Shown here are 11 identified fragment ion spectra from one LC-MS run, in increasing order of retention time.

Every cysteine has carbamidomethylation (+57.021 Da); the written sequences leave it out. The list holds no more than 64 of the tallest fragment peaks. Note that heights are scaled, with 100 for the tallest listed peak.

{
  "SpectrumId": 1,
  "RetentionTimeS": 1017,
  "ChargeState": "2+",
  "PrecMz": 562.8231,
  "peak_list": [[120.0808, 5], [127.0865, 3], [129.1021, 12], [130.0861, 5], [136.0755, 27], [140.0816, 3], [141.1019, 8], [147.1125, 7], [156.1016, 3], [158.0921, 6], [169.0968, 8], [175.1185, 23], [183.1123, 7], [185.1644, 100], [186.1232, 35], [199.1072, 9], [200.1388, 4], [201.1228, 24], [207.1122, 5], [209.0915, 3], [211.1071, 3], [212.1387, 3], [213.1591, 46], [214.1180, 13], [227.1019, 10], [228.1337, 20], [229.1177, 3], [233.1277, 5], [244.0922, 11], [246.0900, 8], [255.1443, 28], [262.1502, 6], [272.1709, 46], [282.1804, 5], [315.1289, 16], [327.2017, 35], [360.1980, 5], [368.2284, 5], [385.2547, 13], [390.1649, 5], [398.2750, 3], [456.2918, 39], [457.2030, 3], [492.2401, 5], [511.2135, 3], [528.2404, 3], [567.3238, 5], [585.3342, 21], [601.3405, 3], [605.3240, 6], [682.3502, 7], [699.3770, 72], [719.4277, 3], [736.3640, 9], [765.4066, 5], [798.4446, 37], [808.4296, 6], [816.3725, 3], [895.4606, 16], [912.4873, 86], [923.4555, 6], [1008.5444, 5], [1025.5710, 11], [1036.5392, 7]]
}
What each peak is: y1+ +R = 175.1185, y2+ +P = 272.1709, y3+ +L = 385.2547, y4+ +A = 456.2918, y5+ +E = 585.3342, y6+ +N = 699.3770, y7+ +V = 798.4446, y8+ +N = 912.4873, y9+ +L = 1025.5710, b2+ +VL = 213.1591, b3+ +N = 327.2017, y1-NH3+ = 158.0921, y2-NH3+ = 255.1443, y3-NH3+ = 368.2284, y5-H2O+ = 567.3238, y6-NH3+ = 682.3502, y8-NH3+ = 895.4606, y9-NH3+ = 1008.5444, a2+ = 185.1644, internal-NV-CO = 186.1232, internal-LN-CO = 200.1388, internal-NV = 214.1180, internal-LN = 228.1337, internal-NE = 244.0922, internal-ALP = 282.1804, internal-NEA = 315.1289, internal-NVNE = 457.2030
Putative peptide: VLNVNEALPR
Probability correct: 0.99
Mods: none

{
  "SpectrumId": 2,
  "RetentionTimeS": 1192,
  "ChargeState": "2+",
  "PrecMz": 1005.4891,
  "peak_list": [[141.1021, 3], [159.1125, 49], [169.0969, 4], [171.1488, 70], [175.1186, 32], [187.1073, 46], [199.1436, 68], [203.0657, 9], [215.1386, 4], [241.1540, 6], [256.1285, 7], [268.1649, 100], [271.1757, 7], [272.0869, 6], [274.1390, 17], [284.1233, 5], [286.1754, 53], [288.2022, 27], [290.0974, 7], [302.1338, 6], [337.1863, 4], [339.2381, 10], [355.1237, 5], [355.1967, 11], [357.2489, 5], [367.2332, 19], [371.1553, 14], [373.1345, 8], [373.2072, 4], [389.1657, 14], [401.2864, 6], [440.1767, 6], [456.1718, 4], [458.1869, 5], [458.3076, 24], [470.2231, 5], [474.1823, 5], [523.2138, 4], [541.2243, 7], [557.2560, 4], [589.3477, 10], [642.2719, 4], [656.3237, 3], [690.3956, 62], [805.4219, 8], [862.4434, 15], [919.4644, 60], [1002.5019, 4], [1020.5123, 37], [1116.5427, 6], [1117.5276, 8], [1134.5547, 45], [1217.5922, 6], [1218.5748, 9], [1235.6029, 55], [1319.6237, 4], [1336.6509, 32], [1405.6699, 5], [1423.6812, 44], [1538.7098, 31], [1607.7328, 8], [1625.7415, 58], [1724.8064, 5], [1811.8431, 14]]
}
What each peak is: y1+ +R = 175.1186, y2+ +I = 288.2022, y3+ +I = 401.2864, y4+ +G = 458.3076, y5+ +M = 589.3477, y6+ +T = 690.3956, y7+ +D = 805.4219, y8+ +G = 862.4434, y9+ +G = 919.4644, y10+ +T = 1020.5123, y11+ +N = 1134.5547, y12+ +T = 1235.6029, y13+ +T = 1336.6509, y14+ +S = 1423.6812, y15+ +D = 1538.7098, y16+ +S = 1625.7415, y17+ +V = 1724.8064, y18+ +S = 1811.8431, b2+ +VV = 199.1436, b3+ +S = 286.1754, y2-NH3+ = 271.1757, y10-H2O+ = 1002.5019, y11-H2O+ = 1116.5427, y11-NH3+ = 1117.5276, y12-H2O+ = 1217.5922, y12-NH3+ = 1218.5748, y13-NH3+ = 1319.6237, y14-H2O+ = 1405.6699, y16-H2O+ = 1607.7328, b3-H2O+ = 268.1649, b4-H2O+ = 367.2332, b7-H2O+ = 656.3237, a2+ = 171.1488, internal-VS-CO = 159.1125, internal-VS-H2O = 169.0969, internal-VS = 187.1073, internal-SD = 203.0657, internal-SVS-H2O = 256.1285, internal-SDS-H2O = 272.0869, internal-SVS = 274.1390, internal-VSD-H2O = 284.1233, internal-SDS = 290.0974, internal-VSD = 302.1338, internal-VSVS = 373.2072, internal-SVSD = 389.1657
Putative peptide: VVSVSDSTTNTGGDTMGIIR
Probability correct: 0.99
Mods: none

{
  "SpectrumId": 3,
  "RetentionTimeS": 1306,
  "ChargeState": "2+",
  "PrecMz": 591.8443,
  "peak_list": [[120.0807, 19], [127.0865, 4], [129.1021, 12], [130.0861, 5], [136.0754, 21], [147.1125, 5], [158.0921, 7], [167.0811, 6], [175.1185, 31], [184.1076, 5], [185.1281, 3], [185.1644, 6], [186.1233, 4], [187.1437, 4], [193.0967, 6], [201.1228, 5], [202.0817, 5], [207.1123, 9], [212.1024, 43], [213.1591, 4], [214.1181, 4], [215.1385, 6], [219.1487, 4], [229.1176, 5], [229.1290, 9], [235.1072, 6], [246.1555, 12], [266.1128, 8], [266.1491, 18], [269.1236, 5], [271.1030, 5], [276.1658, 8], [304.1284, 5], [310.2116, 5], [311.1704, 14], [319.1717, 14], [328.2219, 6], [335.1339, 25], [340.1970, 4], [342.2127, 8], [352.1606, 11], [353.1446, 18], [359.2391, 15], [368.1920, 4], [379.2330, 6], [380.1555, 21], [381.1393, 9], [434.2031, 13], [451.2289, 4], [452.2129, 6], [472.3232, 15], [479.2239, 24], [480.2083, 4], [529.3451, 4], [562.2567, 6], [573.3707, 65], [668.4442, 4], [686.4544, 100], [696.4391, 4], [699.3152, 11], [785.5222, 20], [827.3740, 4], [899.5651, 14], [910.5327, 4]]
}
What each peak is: y1+ +R = 175.1185, y2+ +A = 246.1555, y3+ +I = 359.2391, y4+ +I = 472.3232, y5+ +T = 573.3707, y6+ +I = 686.4544, y7+ +V = 785.5222, y8+ +N = 899.5651, y1-NH3+ = 158.0921, y2-NH3+ = 229.1290, y3-NH3+ = 342.2127, y6-H2O+ = 668.4442, b3-H2O+ = 266.1128, b4-H2O+ = 380.1555, b4-NH3+ = 381.1393, b5-H2O+ = 479.2239, b5-NH3+ = 480.2083, internal-PN-CO = 184.1076, internal-IA = 185.1281, internal-VI-CO = 185.1644, internal-NV-CO = 186.1233, internal-IT-CO = 187.1437, internal-PN = 212.1024, internal-VI = 213.1591, internal-NV = 214.1181, internal-IT = 215.1385, internal-GPN = 269.1236, internal-ITI-H2O = 310.2116, internal-PNV = 311.1704, internal-ITI = 328.2219, internal-GPNV = 368.1920
Putative peptide: EGPNVITIIAR
Probability correct: 0.99
Mods: none

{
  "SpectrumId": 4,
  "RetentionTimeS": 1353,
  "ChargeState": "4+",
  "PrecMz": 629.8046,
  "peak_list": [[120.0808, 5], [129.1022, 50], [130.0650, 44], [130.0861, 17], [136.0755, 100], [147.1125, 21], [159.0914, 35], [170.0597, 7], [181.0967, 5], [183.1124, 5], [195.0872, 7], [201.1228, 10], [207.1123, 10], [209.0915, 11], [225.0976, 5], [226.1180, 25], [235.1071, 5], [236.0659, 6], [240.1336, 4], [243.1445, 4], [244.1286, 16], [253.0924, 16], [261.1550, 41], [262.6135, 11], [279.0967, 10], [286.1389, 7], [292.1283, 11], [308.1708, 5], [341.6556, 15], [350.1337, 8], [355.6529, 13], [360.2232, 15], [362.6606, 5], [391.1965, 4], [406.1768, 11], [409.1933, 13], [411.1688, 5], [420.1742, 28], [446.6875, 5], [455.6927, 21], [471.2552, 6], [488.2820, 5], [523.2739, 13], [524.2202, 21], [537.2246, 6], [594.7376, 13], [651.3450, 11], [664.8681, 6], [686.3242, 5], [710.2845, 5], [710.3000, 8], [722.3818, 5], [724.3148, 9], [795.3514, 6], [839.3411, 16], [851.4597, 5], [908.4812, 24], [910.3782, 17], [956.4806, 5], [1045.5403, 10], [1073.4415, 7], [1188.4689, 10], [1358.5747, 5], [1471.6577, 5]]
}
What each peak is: y1+ +K = 147.1125, y2+ +N = 261.1550, y3+ +V = 360.2232, y4+ +Q = 488.2820, y5+ +Y = 651.3450, y7+ +TV = 851.4597, y8+ +G = 908.4812, y9+ +H = 1045.5403, y9++ = 523.2739, y12++ +IGL = 664.8681, y13++ +D = 722.3818, b2+ +DH = 253.0924, b3+ +R = 409.1933, b4+ +D = 524.2202, b4++ = 262.6135, b5+ +W = 710.3000, b5++ = 355.6529, b6+ +E = 839.3411, b6++ = 420.1742, b7+ +A = 910.3782, b7++ = 455.6927, b8+ +Y = 1073.4415, b8++ = 537.2246, b9+ +D = 1188.4689, b9++ = 594.7376, b11+ +IG = 1358.5747, b12+ +L = 1471.6577, y1-H2O+ = 129.1022, y1-NH3+ = 130.0861, y2-H2O+ = 243.1445, y2-NH3+ = 244.1286, y4-NH3+ = 471.2552, b6-H2O++ = 411.1688, b7-H2O++ = 446.6875, a2+ = 225.0976, internal-TV-H2O = 183.1124, internal-HG = 195.0872, internal-TV = 201.1228, internal-AY-CO = 207.1123, internal-AY = 235.1071, internal-YD = 279.0967, internal-DIG = 286.1389, internal-YQ = 292.1283, internal-GLH = 308.1708, internal-AYD = 350.1337, internal-VYQ = 391.1965, imm(Y) = 136.0755, imm(W) = 159.0914
Putative peptide: DHRDWEAYDIGLHGTVYQVNK
Probability correct: 0.99
Mods: none

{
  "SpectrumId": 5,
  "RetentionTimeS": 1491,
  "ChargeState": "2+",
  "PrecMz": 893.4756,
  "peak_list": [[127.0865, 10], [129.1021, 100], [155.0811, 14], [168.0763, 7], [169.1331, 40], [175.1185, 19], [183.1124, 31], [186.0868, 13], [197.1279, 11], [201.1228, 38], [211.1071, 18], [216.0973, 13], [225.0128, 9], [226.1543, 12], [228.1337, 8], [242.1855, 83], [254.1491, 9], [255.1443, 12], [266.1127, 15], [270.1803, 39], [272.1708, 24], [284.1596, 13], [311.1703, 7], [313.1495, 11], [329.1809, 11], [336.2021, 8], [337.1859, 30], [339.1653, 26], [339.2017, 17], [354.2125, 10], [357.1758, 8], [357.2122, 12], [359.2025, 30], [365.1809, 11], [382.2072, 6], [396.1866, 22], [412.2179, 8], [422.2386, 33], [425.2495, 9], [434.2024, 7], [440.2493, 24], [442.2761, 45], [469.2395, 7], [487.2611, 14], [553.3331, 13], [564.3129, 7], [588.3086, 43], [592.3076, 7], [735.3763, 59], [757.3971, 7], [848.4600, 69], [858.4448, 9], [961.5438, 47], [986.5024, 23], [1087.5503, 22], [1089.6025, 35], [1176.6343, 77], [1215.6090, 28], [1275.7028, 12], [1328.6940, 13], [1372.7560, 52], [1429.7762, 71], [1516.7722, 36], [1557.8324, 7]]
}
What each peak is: y1+ +R = 175.1185, y2+ +P = 272.1708, y3+ +S = 359.2025, y4+ +Q = 487.2611, y5+ +T = 588.3086, y6+ +F = 735.3763, y7+ +L = 848.4600, y8+ +I = 961.5438, y9+ +Q = 1089.6025, y10+ +S = 1176.6343, y11+ +V = 1275.7028, y12+ +P = 1372.7560, y13+ +G = 1429.7762, y14+ +Q = 1557.8324, b3+ +EVQ = 357.1758, y2-NH3+ = 255.1443, b2-H2O+ = 211.1071, b3-H2O+ = 339.1653, b4-H2O+ = 396.1866, b6-H2O+ = 592.3076, a2+ = 201.1228, a3+ = 329.1809, internal-GP-CO = 127.0865, internal-GP = 155.0811, internal-PV-CO = 169.1331, internal-QG = 186.0868, internal-PV = 197.1279, internal-SQ = 216.0973, internal-VQ = 228.1337, internal-GPV = 254.1491, internal-PVS = 284.1596, internal-QSP = 313.1495, internal-VQGP = 382.2072, internal-PVSQ = 412.2179
Putative peptide: EVQGPVSQILFTQSPR
Probability correct: 0.99
Mods: none

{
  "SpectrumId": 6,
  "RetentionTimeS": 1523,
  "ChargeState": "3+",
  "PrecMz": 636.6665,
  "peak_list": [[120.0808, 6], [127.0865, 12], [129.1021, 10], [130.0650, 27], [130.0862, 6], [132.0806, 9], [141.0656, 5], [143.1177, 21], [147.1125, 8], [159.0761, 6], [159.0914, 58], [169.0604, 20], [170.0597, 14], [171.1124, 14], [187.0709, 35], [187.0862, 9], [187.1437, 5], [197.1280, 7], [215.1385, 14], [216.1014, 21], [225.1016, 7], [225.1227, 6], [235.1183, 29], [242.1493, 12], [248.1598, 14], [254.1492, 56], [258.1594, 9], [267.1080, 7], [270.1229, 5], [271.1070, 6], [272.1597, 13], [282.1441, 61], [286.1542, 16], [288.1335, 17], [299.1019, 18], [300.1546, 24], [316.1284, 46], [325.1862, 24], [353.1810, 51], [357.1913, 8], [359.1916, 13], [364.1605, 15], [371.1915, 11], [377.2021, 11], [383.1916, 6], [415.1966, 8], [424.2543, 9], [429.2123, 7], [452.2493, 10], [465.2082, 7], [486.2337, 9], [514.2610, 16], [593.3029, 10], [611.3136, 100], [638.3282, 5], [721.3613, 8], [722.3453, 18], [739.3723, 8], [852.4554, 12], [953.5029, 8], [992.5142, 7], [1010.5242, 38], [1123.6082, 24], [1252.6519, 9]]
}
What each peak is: y1+ +K = 147.1125, y2+ +T = 248.1598, y3+ +E = 377.2021, y4+ +H = 514.2610, y5+ +P = 611.3136, y6+ +Q = 739.3723, y7+ +L = 852.4554, y8+ +T = 953.5029, y9+ +G = 1010.5242, y10+ +L = 1123.6082, y11+ +E = 1252.6519, b2+ +EG = 187.0709, b3+ +I = 300.1546, b4+ +A = 371.1915, y1-H2O+ = 129.1021, y1-NH3+ = 130.0862, y3-H2O+ = 359.1916, y5-H2O+ = 593.3029, y6-H2O+ = 721.3613, y6-NH3+ = 722.3453, y9-H2O+ = 992.5142, b2-H2O+ = 169.0604, b3-H2O+ = 282.1441, b4-H2O+ = 353.1810, b5-H2O+ = 452.2493, b6-H2O+ = 638.3282, a2+ = 159.0761, a3+ = 272.1597, internal-GI-CO = 143.1177, internal-GI = 171.1124, internal-TL-CO = 187.1437, internal-TL-H2O = 197.1280, internal-TL = 215.1385, internal-PH = 235.1183, internal-LQ = 242.1493, internal-VW-CO = 258.1594, internal-HE = 267.1080, internal-VW = 286.1542, internal-WE-CO = 288.1335, internal-WE = 316.1284, internal-AVW = 357.1913, internal-PHE = 364.1605, internal-VWE = 415.1966, internal-WEL = 429.2123, internal-PHET = 465.2082, internal-AVWE = 486.2337, imm(W) = 159.0914
Putative peptide: EGIAVWELGTLQPHETK
Probability correct: 0.99
Mods: none

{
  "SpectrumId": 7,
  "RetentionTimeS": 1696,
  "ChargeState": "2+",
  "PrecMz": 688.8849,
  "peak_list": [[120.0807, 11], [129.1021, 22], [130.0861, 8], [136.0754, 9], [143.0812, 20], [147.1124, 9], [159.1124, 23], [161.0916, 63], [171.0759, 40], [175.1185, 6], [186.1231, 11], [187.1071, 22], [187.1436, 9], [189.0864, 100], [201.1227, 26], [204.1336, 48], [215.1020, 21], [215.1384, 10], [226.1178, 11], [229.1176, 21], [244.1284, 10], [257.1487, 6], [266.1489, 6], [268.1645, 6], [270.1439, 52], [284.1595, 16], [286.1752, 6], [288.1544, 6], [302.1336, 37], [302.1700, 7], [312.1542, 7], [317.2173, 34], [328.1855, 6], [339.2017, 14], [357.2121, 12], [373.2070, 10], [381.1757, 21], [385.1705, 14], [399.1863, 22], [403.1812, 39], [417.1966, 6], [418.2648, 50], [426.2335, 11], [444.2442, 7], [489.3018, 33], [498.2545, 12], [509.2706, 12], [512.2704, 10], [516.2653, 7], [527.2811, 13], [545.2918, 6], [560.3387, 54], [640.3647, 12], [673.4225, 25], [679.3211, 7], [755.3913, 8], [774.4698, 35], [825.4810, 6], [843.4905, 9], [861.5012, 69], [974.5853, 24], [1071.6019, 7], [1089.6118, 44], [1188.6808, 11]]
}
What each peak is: y1+ +K = 147.1124, y2+ +G = 204.1336, y3+ +L = 317.2173, y4+ +T = 418.2648, y5+ +A = 489.3018, y6+ +A = 560.3387, y7+ +I = 673.4225, y8+ +T = 774.4698, y9+ +S = 861.5012, y10+ +L = 974.5853, y11+ +D = 1089.6118, y12+ +V = 1188.6808, b2+ +TS = 189.0864, b3+ +V = 288.1544, b4+ +D = 403.1812, b5+ +L = 516.2653, y1-H2O+ = 129.1021, y1-NH3+ = 130.0861, y2-H2O+ = 186.1231, y2-NH3+ = 187.1071, y9-H2O+ = 843.4905, y11-H2O+ = 1071.6019, b2-H2O+ = 171.0759, b3-H2O+ = 270.1439, b4-H2O+ = 385.1705, b5-H2O+ = 498.2545, a2+ = 161.0916, internal-AA = 143.0812, internal-TI-CO = 187.1436, internal-LS = 201.1227, internal-VD = 215.1020, internal-TI = 215.1384, internal-AAT-H2O = 226.1178, internal-DL = 229.1176, internal-AAT = 244.1284, internal-TIA-H2O = 268.1645, internal-LST-H2O = 284.1595, internal-TIA = 286.1752, internal-SVD = 302.1336, internal-LST = 302.1700, internal-VDL = 328.1855, internal-TIAA = 357.2121, internal-STIA = 373.2070, internal-DLST = 417.1966
Putative peptide: TSVDLSTIAATLGK
Probability correct: 0.99
Mods: none

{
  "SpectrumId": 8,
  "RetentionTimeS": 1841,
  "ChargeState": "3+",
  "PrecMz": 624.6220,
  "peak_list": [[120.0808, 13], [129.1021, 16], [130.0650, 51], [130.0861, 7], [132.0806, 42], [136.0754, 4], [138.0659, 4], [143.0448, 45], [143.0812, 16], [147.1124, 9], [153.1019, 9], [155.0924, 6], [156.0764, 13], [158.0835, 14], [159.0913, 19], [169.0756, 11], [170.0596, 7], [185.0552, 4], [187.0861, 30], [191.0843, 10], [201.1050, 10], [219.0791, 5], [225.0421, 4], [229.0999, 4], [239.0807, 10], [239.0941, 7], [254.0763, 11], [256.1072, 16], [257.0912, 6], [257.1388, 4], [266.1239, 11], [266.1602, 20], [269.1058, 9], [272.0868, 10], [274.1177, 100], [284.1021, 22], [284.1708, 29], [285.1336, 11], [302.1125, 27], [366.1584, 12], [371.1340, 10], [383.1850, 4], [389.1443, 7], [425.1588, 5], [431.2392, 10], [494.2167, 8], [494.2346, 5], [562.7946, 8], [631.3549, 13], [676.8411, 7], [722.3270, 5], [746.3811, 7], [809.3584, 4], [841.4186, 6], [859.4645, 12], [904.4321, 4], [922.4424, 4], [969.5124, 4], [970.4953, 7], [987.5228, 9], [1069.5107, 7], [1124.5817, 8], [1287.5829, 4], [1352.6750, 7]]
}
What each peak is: y1+ +K = 147.1124, y2+ +H = 284.1708, y3+ +F = 431.2392, y5+ +SL = 631.3549, y6+ +D = 746.3811, y7+ +L = 859.4645, y8+ +Q = 987.5228, y9+ +H = 1124.5817, y9++ = 562.7946, y11+ +PM = 1352.6750, y11++ = 676.8411, b2+ +DW = 302.1125, b3+ +S = 389.1443, y1-H2O+ = 129.1021, y1-NH3+ = 130.0861, y2-H2O+ = 266.1602, y8-H2O+ = 969.5124, y8-NH3+ = 970.4953, b2-H2O+ = 284.1021, b3-H2O+ = 371.1340, a2+ = 274.1177, internal-SM-CO = 191.0843, internal-MP-CO = 201.1050, internal-SM = 219.0791, internal-MP = 229.0999, internal-FH-CO = 257.1388, internal-HQ = 266.1239, internal-MH = 269.1058, internal-FH = 285.1336, internal-PMH = 366.1584, internal-PMHQ = 494.2167, internal-HQLD = 494.2346, internal-PMHQLD = 722.3270, imm(F) = 120.0808, imm(W) = 159.0913
Putative peptide: DWSMPMHQLDSLFHK
Probability correct: 0.98
Mods: none

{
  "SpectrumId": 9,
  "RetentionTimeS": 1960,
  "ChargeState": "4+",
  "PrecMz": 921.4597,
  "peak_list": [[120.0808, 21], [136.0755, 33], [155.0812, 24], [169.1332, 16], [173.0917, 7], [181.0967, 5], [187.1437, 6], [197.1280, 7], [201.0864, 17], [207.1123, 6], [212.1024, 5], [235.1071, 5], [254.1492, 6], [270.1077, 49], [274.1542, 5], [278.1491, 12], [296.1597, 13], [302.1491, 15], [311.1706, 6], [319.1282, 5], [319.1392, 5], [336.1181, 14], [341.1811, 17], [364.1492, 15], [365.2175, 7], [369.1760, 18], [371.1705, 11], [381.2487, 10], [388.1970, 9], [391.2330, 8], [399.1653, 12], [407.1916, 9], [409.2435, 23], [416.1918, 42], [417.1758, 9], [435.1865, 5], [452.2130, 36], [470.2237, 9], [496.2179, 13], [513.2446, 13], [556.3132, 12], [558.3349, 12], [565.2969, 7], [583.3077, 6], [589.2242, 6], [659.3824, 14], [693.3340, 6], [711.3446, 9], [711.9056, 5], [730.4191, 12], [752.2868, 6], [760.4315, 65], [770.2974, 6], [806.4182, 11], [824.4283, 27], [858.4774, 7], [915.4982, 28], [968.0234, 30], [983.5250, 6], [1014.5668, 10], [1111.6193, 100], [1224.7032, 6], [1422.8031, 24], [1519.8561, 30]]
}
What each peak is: y5+ = 558.3349, y6+ +T = 659.3824, y7+ +A = 730.4191, y9+ +GA = 858.4774, y10+ +G = 915.4982, y11+ +V = 1014.5668, y12+ +P = 1111.6193, y12++ = 556.3132, y13+ +I = 1224.7032, y15+ +PT = 1422.8031, y15++ = 711.9056, y16+ +P = 1519.8561, y16++ = 760.4315, y20++ = 968.0234, b2+ +AE = 201.0864, b3+ +Y = 364.1492, b4+ +A = 435.1865, b4-H2O+ = 417.1758, b6-NH3+ = 589.2242, b7-NH3+ = 752.2868, a2+ = 173.0917, a4+ = 407.1916, internal-PG = 155.0812, internal-PV-CO = 169.1332, internal-PV = 197.1280, internal-YA-CO = 207.1123, internal-NP = 212.1024, internal-YA = 235.1071, internal-PVG = 254.1492, internal-PGD = 270.1077, internal-PPT-H2O = 278.1491, internal-PPT = 296.1597, internal-FPG = 302.1491, internal-PVGG = 311.1706, internal-GFN = 319.1392, internal-PGDV = 369.1760, internal-PPTI = 409.2435, internal-PGFN = 416.1918, internal-PGDVT = 470.2237, internal-PGFNP = 513.2446, internal-PGDVTL = 583.3077, imm(F) = 120.0808, imm(Y) = 136.0755
Putative peptide: AEYANGYYSFPGDVTLPGFNPPTIPVGGAATGTRPK
Probability correct: 0.90
Mods: none

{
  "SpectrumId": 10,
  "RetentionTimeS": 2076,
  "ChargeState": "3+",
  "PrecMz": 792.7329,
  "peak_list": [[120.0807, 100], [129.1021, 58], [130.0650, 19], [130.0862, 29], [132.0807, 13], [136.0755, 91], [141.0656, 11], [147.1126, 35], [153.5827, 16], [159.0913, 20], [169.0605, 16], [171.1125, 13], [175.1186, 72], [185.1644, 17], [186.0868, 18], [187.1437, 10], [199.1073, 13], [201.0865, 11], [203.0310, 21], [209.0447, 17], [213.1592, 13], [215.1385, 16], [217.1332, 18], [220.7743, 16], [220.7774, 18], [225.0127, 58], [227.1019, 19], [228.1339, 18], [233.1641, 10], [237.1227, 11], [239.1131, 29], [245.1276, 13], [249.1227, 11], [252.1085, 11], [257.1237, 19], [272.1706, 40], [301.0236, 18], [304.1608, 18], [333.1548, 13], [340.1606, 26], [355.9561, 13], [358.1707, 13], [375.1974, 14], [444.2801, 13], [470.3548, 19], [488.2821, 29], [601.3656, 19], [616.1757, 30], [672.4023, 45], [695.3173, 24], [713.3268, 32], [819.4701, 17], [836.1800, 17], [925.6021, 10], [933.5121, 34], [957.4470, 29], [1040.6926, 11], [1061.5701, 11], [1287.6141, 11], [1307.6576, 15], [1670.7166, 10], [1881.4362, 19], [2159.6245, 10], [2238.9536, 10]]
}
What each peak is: y1+ +R = 175.1186, y2+ +E = 304.1608, y3+ +A = 375.1974, y4+ +L = 488.2821, y5+ +L = 601.3656, y6+ +A = 672.4023, y7+ +F = 819.4701, y8+ +N = 933.5121, y9+ +Q = 1061.5701, b2+ +TH = 239.1131, b3+ +T = 340.1606, b6+ +MIE = 713.3268, b8+ +PF = 957.4470, y3-NH3+ = 358.1707, b4-H2O++ = 227.1019, b6-H2O+ = 695.3173, internal-NFA = 333.1548, imm(F) = 120.0807
Putative peptide: THTMIEPFINMQNFALLAER
Probability correct: 0.99
Mods: none

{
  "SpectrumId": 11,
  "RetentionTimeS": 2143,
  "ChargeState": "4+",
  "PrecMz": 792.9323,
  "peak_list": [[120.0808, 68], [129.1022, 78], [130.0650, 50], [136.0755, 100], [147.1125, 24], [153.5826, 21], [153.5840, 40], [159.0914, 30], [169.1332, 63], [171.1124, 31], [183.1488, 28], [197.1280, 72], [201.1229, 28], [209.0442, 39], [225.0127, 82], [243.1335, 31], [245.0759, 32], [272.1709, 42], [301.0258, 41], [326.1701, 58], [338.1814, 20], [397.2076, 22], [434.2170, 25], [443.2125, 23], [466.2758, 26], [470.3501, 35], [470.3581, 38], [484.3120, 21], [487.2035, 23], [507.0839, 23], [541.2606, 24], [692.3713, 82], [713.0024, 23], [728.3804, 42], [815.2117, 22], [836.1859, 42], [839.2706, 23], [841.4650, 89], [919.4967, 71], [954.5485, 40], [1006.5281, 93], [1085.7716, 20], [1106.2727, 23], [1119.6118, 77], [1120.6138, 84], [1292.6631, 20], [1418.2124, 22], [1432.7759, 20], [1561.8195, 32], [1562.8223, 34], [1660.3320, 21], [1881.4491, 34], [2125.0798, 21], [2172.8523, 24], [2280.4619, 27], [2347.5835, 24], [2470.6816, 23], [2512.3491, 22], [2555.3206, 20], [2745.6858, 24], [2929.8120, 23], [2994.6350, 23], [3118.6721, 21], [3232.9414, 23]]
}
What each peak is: y2+ +YR = 338.1814, y3+ +K = 466.2758, y5+ +PE = 692.3713, y8+ +GGI = 919.4967, y9+ +S = 1006.5281, y10+ +L = 1119.6118, y13+ +EAI = 1432.7759, y14+ +E = 1561.8195, b4+ = 484.3120, b6+ +DE = 728.3804, b7+ +I = 841.4650, b8+ +L = 954.5485, internal-PVE = 326.1701, internal-GIPE = 397.2076, internal-AIEE = 443.2125, internal-EIDE = 487.2035, internal-PVESGA = 541.2606, imm(Y) = 136.0755, y10+ isotope = 1120.6138, y14+ isotope = 1562.8223
Putative peptide: LKEIDEILPVESGAIEEAILSGGIPEKYR
Probability correct: 0.90
Mods: none

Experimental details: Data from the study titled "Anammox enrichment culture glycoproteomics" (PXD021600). Species in the dataset: Candidatus Kuenenia stuttgartensis and Candidatus Brocadia sapporoensis. Recorded for this sample: material: enrichment culture biomass. The peptides result from digestion with trypsin. Recorded with HCD fragmentation (instrument: Q Exactive).